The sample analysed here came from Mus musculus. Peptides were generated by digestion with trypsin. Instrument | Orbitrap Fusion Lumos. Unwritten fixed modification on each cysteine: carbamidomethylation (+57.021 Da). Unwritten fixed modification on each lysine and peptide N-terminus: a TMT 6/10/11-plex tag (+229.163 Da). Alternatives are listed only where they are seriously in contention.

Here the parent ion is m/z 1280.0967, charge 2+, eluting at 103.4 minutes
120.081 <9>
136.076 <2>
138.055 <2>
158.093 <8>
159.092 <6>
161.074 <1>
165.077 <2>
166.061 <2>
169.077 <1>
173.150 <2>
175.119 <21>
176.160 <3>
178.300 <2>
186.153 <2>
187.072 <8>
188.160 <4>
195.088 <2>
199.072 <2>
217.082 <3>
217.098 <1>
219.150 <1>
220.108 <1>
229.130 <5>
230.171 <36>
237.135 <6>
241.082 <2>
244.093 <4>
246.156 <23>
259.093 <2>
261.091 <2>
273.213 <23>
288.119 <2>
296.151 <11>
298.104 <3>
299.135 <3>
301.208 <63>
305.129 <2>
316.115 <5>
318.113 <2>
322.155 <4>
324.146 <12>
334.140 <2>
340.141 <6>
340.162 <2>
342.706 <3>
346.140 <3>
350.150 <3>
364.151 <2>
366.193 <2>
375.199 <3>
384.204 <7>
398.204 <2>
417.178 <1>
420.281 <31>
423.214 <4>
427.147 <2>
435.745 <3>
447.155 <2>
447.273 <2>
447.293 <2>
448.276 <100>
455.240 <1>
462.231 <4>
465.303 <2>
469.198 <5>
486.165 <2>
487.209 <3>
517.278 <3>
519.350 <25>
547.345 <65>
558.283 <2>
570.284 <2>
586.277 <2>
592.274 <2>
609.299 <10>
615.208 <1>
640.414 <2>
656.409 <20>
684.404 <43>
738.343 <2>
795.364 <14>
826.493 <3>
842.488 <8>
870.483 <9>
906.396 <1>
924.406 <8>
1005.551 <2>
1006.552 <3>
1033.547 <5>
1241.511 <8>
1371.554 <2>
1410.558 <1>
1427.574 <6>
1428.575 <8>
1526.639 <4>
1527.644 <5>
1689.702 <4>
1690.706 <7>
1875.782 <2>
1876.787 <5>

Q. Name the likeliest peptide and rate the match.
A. AFVHWYVGEGMEEGEFSEAR (confidence 0.99)

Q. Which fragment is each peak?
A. {"120.081": "immonium F", "136.076": "immonium Y", "158.093": "y1-NH3", "159.092": "immonium W", "175.119": "y1", "187.072": "internal GE", "199.072": "internal SE-H2O", "217.082": "internal SE", "229.130": "y2-NH3", "230.171": "whole tag", "237.135": "internal VH", "241.082": "internal EE-H2O", "244.093": "internal GEG", "246.156": "y2", "259.093": "internal EE", "261.091": "internal ME", "273.213": "a1", "288.119": "internal SEA", "296.151": "internal HW-CO", "298.104": "internal EEG-H2O", "301.208": "b1", "316.115": "internal EEG", "318.113": "internal EGM", "322.155": "internal WY-CO", "324.146": "internal HW", "334.140": "internal GEF", "346.140": "internal EFS-H2O", "350.150": "internal WY", "364.151": "internal EFS", "375.199": "y3", "384.204": "internal FVH", "420.281": "a2", "423.214": "internal VHW", "447.155": "internal EGME", "448.276": "b2", "462.231": "y4", "487.209": "internal HWY", "519.350": "a3", "547.345": "b3", "570.284": "internal FVHW", "586.277": "internal VHWY", "592.274": "y5-NH3", "609.299": "y5", "656.409": "a4", "684.404": "b4", "738.343": "y6", "795.364": "y7", "842.488": "a5", "870.483": "b5", "906.396": "y8-H2O", "924.406": "y8", "1005.551": "a6", "1033.547": "b6", "1241.511": "y11", "1410.558": "y13-NH3", "1427.574": "y13", "1428.575": "y13 isotope", "1526.639": "y14", "1527.644": "y14 isotope", "1689.702": "y15", "1690.706": "y15 isotope", "1875.782": "y16"}

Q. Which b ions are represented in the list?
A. b1, b2, b3, b4, b5 and b6.

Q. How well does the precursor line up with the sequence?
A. +1.9 ppm, based on a calculated m/z of 1280.0942.

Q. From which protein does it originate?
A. Tubulin alpha-1A chain (Tuba1a, P68369), residues 403 to 422 (other genes whose proteins hold it: 6).